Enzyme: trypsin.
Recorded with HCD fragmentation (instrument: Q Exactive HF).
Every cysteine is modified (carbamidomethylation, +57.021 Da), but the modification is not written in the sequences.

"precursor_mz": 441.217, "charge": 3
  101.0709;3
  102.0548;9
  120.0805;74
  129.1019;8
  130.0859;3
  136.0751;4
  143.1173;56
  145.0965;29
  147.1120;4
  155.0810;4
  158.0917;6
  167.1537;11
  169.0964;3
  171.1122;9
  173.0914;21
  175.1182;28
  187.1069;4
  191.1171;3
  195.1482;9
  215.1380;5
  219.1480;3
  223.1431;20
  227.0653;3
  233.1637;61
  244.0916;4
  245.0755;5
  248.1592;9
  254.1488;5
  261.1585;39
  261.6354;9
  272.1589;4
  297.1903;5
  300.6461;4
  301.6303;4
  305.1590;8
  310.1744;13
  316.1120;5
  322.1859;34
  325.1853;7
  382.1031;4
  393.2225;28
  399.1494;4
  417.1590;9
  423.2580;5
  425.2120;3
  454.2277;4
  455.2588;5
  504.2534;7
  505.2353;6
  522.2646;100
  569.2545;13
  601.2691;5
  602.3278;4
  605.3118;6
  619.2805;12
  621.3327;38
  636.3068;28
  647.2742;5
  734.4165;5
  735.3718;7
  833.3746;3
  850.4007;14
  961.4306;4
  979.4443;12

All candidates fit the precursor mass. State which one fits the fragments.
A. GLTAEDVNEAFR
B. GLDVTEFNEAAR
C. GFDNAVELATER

GLTAEDVNEAFR, listed as A.

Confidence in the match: 99%
Ions assigned: y1 (175.1182), y2 (322.1859), y3 (393.2225), y4 (522.2646), y4^2 (261.6354), y5 (636.3068), y6 (735.3718), y7 (850.4007), y8 (979.4443), b2 (171.1122), b3 (272.1589), y1-17 (158.0917), y2-17 (305.1590), y4-18 (504.2534), y4-17 (505.2353), y5-17 (619.2805), y7-17 (833.3746), y8-18 (961.4306), b3-18 (254.1488), b4-18 (325.1853), b5-18 (454.2277), b6-18 (569.2545), a2 (143.1173), int(TA-28) (145.0965), int(TA-18) (155.0810), int(TA) (173.0914), int(LT) (215.1380), int(ED-18) (227.0653), int(NE) (244.0916), int(ED) (245.0755), int(AED) (316.1120), int(TAED) (417.1590), Imm-E (102.0548), Imm-F (120.0805)